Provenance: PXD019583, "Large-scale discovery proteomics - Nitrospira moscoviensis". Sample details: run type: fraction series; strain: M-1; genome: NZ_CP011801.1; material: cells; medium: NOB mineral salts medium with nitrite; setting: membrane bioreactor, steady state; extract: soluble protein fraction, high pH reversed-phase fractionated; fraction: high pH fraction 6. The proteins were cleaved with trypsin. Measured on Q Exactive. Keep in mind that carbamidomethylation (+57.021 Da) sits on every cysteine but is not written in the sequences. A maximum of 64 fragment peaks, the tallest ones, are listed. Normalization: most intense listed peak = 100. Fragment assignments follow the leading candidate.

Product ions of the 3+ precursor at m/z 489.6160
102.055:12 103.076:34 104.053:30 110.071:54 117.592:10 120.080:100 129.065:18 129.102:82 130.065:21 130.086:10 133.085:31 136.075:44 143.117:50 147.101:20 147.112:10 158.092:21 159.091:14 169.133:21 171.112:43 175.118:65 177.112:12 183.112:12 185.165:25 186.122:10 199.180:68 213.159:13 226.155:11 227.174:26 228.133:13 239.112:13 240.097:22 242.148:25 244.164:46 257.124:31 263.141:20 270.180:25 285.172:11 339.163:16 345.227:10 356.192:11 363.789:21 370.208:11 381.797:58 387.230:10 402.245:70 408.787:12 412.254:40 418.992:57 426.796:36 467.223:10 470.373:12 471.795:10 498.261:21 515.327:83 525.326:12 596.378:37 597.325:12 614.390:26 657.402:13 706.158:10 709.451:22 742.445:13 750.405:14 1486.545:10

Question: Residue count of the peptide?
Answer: 13 residues in total.

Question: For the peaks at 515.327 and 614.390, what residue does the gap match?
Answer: gap=99.063; residue=valine (V); residue mass=99.068

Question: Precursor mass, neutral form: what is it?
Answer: 1465.826 Da = 3 × (m/z − 1.00728).

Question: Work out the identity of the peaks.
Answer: y1-NH3 158.09, y1 175.12, internal-IGG 228.13, b2 242.15, internal-VIG 270.18, y3 345.23, internal-QQV 356.19, b3 370.21, y4 402.25, b4 498.26, y5 515.33, b5 597.33, y6 614.39, y7 742.45

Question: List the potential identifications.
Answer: LQQQVQQVIGGLR (99%)

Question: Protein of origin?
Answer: Uncharacterized protein (NITMOv2_1149, A0A0K2G9G4), residues 86 to 98.